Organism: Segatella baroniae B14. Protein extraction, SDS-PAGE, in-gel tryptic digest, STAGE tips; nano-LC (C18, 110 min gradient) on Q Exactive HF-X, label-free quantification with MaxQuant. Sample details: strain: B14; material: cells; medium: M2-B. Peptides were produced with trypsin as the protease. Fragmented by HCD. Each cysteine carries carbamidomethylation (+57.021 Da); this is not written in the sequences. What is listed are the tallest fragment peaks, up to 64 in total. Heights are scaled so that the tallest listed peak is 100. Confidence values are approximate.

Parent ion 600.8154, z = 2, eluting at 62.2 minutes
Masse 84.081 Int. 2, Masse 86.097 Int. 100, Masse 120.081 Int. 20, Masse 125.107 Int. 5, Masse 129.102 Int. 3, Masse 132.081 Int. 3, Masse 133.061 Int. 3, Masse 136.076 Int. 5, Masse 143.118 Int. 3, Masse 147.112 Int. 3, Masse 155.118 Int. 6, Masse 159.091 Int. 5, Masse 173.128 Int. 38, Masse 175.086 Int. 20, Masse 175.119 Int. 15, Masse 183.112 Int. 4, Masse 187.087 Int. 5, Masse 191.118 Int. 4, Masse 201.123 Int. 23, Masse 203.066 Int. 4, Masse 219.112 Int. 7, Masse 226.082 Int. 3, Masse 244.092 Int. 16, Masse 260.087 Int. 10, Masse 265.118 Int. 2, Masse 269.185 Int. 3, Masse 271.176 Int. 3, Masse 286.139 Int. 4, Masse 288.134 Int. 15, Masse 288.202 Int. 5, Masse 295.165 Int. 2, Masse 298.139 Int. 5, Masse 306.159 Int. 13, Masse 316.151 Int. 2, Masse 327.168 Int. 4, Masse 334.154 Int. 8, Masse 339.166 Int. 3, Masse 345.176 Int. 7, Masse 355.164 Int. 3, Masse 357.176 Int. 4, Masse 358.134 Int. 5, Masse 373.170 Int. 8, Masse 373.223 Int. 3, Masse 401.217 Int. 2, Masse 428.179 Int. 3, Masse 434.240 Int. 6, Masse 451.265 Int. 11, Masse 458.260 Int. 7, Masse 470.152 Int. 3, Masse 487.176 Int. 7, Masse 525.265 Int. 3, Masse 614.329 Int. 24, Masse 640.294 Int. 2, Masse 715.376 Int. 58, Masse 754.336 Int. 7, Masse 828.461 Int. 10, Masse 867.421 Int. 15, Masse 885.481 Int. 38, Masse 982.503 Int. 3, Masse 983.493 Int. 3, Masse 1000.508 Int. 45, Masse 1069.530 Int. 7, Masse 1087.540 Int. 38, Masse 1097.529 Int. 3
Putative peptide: LSN(+0.98)GLTYYIR (firm)
Elemental formula: C55H85N13O17; Error: -2.0 ppm; Explained intensity: 69%; Backbone bonds with an ion: 9 of 9; Protein match: Peptidase, M16 family (PBR_1208, D8DZ96); Position in protein: 38-47; Observed mass: 1199.616 Da; Order taken from the database: none
What each peak is:
Masse 84.081 Int. 2 (unassigned), Masse 86.097 Int. 100 (immonium L/I), Masse 120.081 Int. 20 (unassigned), Masse 125.107 Int. 5 (unassigned), Masse 129.102 Int. 3 (unassigned), Masse 132.081 Int. 3 (unassigned), Masse 133.061 Int. 3 (unassigned), Masse 136.076 Int. 5 (immonium Y), Masse 143.118 Int. 3 (unassigned), Masse 147.112 Int. 3 (unassigned), Masse 155.118 Int. 6 (unassigned), Masse 159.091 Int. 5 (unassigned), Masse 173.128 Int. 38 (a2), Masse 175.086 Int. 20 (unassigned), Masse 175.119 Int. 15 (y1), Masse 183.112 Int. 4 (b2-H2O), Masse 187.087 Int. 5 (unassigned), Masse 191.118 Int. 4 (unassigned), Masse 201.123 Int. 23 (b2), Masse 203.066 Int. 4 (int. SN(+0.98)), Masse 219.112 Int. 7 (unassigned), Masse 226.082 Int. 3 (unassigned), Masse 244.092 Int. 16 (unassigned), Masse 260.087 Int. 10 (int. SN(+0.98)G), Masse 265.118 Int. 2 (int. TY), Masse 269.185 Int. 3 (unassigned), Masse 271.176 Int. 3 (y2-NH3), Masse 286.139 Int. 4 (int. N(+0.98)GL), Masse 288.134 Int. 15 (unassigned), Masse 288.202 Int. 5 (y2), Masse 295.165 Int. 2 (unassigned), Masse 298.139 Int. 5 (b3-H2O), Masse 306.159 Int. 13 (unassigned), Masse 316.151 Int. 2 (b3), Masse 327.168 Int. 4 (unassigned), Masse 334.154 Int. 8 (unassigned), Masse 339.166 Int. 3 (unassigned), Masse 345.176 Int. 7 (a4), Masse 355.164 Int. 3 (b4-H2O), Masse 357.176 Int. 4 (unassigned), Masse 358.134 Int. 5 (unassigned), Masse 373.170 Int. 8 (b4), Masse 373.223 Int. 3 (unassigned), Masse 401.217 Int. 2 (unassigned), Masse 428.179 Int. 3 (int. TYY), Masse 434.240 Int. 6 (y3-NH3), Masse 451.265 Int. 11 (y3), Masse 458.260 Int. 7 (unassigned), Masse 470.152 Int. 3 (unassigned), Masse 487.176 Int. 7 (unassigned), Masse 525.265 Int. 3 (unassigned), Masse 614.329 Int. 24 (y4), Masse 640.294 Int. 2 (unassigned), Masse 715.376 Int. 58 (y5), Masse 754.336 Int. 7 (unassigned), Masse 828.461 Int. 10 (y6), Masse 867.421 Int. 15 (unassigned), Masse 885.481 Int. 38 (y7), Masse 982.503 Int. 3 (y8-H2O), Masse 983.493 Int. 3 (unassigned), Masse 1000.508 Int. 45 (y8), Masse 1069.530 Int. 7 (y9-H2O), Masse 1087.540 Int. 38 (y9), Masse 1097.529 Int. 3 (unassigned)